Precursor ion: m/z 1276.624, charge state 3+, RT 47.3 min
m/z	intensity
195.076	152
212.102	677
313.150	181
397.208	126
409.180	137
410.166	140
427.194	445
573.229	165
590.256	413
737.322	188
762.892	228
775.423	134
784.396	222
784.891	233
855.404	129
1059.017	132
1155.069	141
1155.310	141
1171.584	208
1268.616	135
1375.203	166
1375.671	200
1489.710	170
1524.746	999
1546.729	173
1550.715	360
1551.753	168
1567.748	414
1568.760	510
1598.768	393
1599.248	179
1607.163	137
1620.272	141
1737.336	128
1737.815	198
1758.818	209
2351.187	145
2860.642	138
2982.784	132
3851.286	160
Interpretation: unassigned

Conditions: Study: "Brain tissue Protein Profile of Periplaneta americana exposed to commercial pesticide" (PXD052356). The sample originates from Periplaneta americana. Conditions of this sample: material: brain tissue; treatment: commercial pesticide (Laxman Rekha). Cleaved with trypsin. The spectra come from Q Exactive, and fragmentation was by HCD.